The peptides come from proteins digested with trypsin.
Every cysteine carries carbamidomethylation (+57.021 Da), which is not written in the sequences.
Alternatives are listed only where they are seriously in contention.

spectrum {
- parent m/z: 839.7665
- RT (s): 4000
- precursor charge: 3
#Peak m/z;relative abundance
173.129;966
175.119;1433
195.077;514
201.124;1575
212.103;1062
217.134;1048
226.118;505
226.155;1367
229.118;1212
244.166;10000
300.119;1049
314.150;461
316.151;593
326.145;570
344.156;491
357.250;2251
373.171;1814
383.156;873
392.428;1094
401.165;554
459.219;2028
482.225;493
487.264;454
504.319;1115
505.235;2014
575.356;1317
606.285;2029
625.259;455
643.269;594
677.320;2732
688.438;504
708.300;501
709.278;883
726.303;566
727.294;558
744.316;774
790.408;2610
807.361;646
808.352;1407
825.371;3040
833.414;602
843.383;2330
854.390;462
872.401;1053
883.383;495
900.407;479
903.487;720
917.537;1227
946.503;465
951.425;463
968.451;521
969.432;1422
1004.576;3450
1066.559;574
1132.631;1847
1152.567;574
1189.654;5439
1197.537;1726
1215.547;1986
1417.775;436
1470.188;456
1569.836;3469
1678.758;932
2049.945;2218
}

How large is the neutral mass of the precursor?
The calculation (m/z − 1.00728) × 3 returns 2516.278 Da.

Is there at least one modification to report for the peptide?
No.

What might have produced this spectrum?
QTNPSDTVGSLDLGGASTQIAFIPK
Confidence: confident

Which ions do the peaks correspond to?
y2 at 244.17; y12 at 1189.65; y9 at 1004.58; b8-H2O at 825.37; b8 at 843.38; y3 at 357.25; b12 at 1215.55; y11 at 1132.63; internal DTVG at 373.17; b12-H2O at 1197.54; internal TV at 201.12; b10-H2O at 969.43; y2-H2O at 226.16; y5 at 575.36; y8 at 917.54; internal LD at 229.12; y4 at 504.32; b2-H2O at 212.10; internal PSD at 300.12; internal TV-CO at 173.13; b7 at 744.32; b6 at 643.27; internal DTV at 316.15; b3-H2O at 326.15; b7-H2O at 726.30; b7-NH3 at 727.29; internal PSDT at 401.17; y6 at 688.44; b9-NH3 at 883.38; b3 at 344.16; b9 at 900.41; b6-H2O at 625.26; y14 at 1417.78

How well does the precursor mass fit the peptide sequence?
Compared with the calculated m/z (839.7659), the error amounts to +0.7 ppm.

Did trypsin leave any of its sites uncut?
Zero.

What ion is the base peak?
The peak at m/z 244.166 comes from y2, that is, the last 2 residues (PK), charge 1+.

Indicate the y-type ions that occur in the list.
y2, y3, y4, y5, y6, y8, y9, y11, y12 and y14.